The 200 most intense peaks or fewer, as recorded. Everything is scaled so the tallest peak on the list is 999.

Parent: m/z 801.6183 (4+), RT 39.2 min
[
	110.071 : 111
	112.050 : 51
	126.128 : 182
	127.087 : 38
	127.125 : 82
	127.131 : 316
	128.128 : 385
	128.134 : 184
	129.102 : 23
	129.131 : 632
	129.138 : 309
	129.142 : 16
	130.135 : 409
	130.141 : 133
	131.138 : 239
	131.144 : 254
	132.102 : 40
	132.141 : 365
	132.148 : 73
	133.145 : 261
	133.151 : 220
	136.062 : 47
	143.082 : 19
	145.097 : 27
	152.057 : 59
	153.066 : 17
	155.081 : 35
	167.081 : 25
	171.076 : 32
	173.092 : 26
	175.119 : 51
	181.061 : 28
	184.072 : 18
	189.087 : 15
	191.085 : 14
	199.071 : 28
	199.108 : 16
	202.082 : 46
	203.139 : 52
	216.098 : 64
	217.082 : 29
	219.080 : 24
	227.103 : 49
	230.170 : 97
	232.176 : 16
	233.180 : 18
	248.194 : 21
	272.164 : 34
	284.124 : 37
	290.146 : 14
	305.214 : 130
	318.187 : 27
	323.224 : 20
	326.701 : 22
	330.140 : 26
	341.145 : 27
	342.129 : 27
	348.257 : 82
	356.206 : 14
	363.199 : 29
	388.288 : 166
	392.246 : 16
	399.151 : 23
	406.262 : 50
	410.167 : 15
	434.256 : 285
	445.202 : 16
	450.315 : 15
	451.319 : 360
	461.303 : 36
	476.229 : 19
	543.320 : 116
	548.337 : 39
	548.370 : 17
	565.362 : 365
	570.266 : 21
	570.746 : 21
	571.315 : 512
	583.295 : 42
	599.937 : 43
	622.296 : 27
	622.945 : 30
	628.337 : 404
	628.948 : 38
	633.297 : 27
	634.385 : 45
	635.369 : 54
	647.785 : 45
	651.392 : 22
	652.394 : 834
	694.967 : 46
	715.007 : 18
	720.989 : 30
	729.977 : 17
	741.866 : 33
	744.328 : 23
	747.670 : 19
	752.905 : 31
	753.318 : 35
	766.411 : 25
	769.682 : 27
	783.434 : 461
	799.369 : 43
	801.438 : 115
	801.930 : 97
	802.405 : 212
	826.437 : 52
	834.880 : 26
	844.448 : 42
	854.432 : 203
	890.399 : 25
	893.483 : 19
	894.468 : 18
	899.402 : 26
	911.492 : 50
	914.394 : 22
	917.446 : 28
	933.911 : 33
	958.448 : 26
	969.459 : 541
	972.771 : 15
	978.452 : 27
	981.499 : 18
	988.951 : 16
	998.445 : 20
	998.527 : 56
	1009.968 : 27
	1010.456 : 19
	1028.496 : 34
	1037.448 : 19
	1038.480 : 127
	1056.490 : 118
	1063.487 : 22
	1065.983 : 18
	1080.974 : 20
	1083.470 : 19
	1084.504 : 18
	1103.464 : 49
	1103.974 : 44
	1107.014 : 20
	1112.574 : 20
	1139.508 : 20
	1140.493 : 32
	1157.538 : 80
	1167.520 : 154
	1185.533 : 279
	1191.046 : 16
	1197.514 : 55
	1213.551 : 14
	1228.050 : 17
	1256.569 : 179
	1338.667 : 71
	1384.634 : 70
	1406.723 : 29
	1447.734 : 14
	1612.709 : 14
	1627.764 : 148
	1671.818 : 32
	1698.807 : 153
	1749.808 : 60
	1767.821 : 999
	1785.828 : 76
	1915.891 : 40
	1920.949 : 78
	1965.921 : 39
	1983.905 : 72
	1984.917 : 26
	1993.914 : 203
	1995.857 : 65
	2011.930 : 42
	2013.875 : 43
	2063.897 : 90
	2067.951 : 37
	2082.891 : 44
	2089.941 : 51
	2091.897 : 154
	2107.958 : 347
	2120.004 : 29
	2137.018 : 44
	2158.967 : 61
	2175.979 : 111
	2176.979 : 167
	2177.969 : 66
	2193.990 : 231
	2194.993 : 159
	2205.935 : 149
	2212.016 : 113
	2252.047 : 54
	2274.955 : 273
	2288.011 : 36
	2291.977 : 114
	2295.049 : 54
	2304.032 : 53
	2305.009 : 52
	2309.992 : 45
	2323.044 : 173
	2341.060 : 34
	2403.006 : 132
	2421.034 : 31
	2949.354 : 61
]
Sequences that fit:
  (tmtpro)-EHGPEDSEAQSRAS(ph)PENSQMSNK(tmtpro) (confidence 0.95)
Mods: a TMTpro tag on the N-terminus, phosphorylation on S14 and a TMTpro tag on K23 | Calculated monoisotopic mass: 3202.4483 Da | Precursor mass error: -1.3 ppm | Explained intensity: 74% | Backbone bonds with an ion: 20 of 22 | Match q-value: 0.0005 | Taxon: Rattus norvegicus | Neutral mass: 3202.444 Da | Residues the ladder does not order: S11-R12, P15-E16
Annotation:
1767.821 → b14-H3PO4
652.394 → y3
129.131 → reporter ion
969.459 → b6
571.315 → b2
783.434 → y4
130.135 → reporter ion
628.337 → b3
128.128 → reporter ion
565.362 → y2
132.141 → reporter ion
451.319 → y1
2107.958 → b17-H3PO4
127.131 → reporter ion
129.138 → reporter ion
434.256 → b1
1185.533 → b8
2274.955 → b18-H2O
133.145 → reporter ion
131.144 → reporter ion
131.138 → reporter ion
133.151 → reporter ion
1993.914 → b16-H3PO4
854.432 → b5
128.134 → reporter ion
126.128 → reporter ion
1256.569 → b9
2323.044 → b19-H3PO4
2091.897 → b16
1167.520 → b8-H2O
1698.807 → b13
2205.935 → b17
1627.764 → b12
130.141 → reporter ion
2403.006 → b19-H2O
305.214 → tag ion
1038.480 → b7-H2O
1056.490 → b7
543.320 → a2
110.071 → imm. H
2063.897 → a16
127.125 → reporter ion
1157.538 → a8
1920.949 → y15-H3PO4
132.148 → reporter ion
1338.667 → y9
1384.634 → b10
216.098 → int(QS)
998.527 → y6
635.369 → y3-NH3
2252.047 → y18-H3PO4
826.437 → a5
911.492 → y5
406.262 → a1
1103.464 → b17++
227.103 → int(PE)
202.082 → int(NS)
634.385 → y3-H2O
2137.018 → y17-H3PO4
1103.974 → b17++ iso1
548.337 → y2-NH3
127.087 → int(GP-CO)
284.124 → int(GPE)
155.081 → int(GP)
1028.496 → a7
2421.034 → b19
363.199 → b4++
217.082 → int(SE)
199.071 → int(SE-H2O)
318.187 → y3-NH3++
1009.968 → y15++
341.145 → int(PEN)
342.129 → int(PED)
330.140 → int(NSQ)
766.411 → y4-NH3
219.080 → int(MS)
399.151 → int(GPED)
744.328 → y10-H2O++
326.701 → y3++
1112.574 → y7
893.483 → y5-H2O
1037.448 → b16-H2O++
476.229 → b6-H2O++
1065.983 → y16-NH3++
894.468 → y5-NH3
981.499 → y6-NH3
184.072 → int(NS-H2O)
199.108 → int(PE-CO)
129.142 → reporter ion
1191.046 → y19-H3PO4++
189.087 → int(SE-CO)
191.085 → int(MS-CO)

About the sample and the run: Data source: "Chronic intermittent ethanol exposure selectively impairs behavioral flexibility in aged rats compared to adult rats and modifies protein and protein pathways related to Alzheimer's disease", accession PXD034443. organism=Rattus norvegicus. The sample: material: hippocampus; time: aged (70 weeks old at start); extract: phosphopeptide enrichment; tmt mix: ethanol gavage and water gavage rats; fraction: 11. Enzymatic digestion was performed using trypsin. Data acquired on Q Exactive HF.